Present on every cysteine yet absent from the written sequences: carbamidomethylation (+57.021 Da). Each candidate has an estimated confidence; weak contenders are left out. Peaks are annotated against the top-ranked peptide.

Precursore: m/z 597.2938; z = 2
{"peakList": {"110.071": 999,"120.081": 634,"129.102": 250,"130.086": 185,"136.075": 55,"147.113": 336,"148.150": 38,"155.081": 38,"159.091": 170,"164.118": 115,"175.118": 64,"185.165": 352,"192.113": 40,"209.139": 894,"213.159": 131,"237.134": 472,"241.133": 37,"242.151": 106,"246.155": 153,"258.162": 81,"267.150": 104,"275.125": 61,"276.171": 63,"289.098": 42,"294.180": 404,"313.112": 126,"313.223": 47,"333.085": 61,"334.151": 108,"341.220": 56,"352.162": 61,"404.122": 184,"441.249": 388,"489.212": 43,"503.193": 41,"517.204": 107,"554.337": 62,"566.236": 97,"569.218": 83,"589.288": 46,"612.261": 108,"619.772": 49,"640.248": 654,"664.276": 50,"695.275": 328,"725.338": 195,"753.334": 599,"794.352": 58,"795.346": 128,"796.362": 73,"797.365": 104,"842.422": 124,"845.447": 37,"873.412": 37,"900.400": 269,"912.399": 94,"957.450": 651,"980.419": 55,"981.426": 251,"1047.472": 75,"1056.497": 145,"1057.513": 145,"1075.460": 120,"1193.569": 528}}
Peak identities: 147.113 y_1; 294.180 y_2; 441.249 y_3; 554.337 y_4; 842.422 y_7; 957.450 y_8; 237.134 b_2; 352.162 b_3; 569.218 b_5; 640.248 b_6; 753.334 b_7; 900.400 b_8; 1047.472 b_9; 129.102 y_1-H2O; 130.086 y_1-NH3; 276.171 y_2-H2O; 334.151 b_3-H2O; 209.139 a_2; 725.338 a_7; 1193.569 precursor; 289.098 int(GCA); 333.085 int(DGC); 404.122 int(DGCA); 110.071 imm H; 120.081 imm F
Leading candidate: HVDGCAIFFK (confidence 0.99)
Modifications: only the fixed ones
Elemental formula: C55H80N14O14S
Calculated mass: 1192.5699 Da
Precursor error: +2.6 ppm
Matched intensity: 68%
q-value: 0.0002
Residues the ladder does not order: H1-V2, G4-C5

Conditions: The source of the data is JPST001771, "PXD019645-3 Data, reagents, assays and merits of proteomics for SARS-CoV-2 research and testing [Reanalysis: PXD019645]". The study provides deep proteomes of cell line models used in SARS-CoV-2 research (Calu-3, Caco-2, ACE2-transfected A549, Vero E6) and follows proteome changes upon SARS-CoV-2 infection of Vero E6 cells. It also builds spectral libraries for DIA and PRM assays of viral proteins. Recorded for this sample: material: cells. The sample was digested using trypsin. Measurements were performed with Orbitrap Fusion Lumos as the instrument.